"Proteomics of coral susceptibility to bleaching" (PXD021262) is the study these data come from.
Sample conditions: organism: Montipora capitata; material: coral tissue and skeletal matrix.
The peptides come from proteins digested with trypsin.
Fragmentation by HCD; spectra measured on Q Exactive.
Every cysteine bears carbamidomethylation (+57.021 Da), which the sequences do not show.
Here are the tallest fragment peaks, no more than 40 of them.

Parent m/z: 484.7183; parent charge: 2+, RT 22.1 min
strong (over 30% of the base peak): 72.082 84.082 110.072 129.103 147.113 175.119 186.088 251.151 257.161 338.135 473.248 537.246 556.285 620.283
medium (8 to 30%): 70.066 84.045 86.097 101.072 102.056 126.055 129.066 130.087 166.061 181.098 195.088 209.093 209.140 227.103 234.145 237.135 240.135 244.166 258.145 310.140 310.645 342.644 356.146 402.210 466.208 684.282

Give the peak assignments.
175.119 y1; 466.208 y4; 537.246 y5; 684.282 y6; 342.644 y6²⁺; 129.066 b2; 186.088 b3; 402.210 y4-CH4SO; 473.248 y5-CH4SO; 620.283 y6-CH4SO; 310.645 y6-CH4SO²⁺; 101.072 a2; 72.082 imm V

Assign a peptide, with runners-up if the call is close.
AGGVM(ox)AGM(ox)SR (high)